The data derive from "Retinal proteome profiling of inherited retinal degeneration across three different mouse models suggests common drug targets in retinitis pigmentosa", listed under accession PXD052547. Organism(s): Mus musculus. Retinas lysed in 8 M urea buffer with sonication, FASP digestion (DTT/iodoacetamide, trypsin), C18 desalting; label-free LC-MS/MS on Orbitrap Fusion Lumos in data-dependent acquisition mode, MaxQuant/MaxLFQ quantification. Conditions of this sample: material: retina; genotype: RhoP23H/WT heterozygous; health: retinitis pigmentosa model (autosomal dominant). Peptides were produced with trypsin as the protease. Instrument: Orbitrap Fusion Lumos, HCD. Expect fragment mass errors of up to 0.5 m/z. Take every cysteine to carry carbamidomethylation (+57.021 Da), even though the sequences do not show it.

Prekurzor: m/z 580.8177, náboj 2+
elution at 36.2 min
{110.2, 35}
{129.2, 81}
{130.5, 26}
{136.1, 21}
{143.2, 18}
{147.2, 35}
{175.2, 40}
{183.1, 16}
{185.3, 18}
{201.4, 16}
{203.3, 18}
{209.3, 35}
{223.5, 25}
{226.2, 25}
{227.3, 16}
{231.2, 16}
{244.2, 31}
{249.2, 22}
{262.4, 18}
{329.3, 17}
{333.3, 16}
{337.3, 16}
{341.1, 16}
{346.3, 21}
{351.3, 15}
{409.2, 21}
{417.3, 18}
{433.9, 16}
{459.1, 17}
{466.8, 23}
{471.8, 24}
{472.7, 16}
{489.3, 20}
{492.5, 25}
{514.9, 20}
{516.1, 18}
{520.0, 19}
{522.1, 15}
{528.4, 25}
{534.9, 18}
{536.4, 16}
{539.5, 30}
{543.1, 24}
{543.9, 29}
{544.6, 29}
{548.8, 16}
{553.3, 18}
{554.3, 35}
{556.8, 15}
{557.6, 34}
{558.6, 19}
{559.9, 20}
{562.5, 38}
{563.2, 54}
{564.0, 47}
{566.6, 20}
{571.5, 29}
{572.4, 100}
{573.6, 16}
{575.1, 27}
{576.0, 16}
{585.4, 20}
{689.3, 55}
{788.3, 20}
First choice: KDEVISNLSR
Reliability: almost certain, 99%
PTMs: none
Monoisotopic mass: 1159.6197 Da
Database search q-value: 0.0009
From protein: Centrosomal protein POC5 (Poc5, Q9DBS8)
Species: Mus musculus
Order not fixed by the main ion series: K1-D2, E3-V4, N7-S9
Annotation:
175.2  y1
226.2  b2-H2O
244.2  b2
489.3  y4
585.4  b5
689.3  y6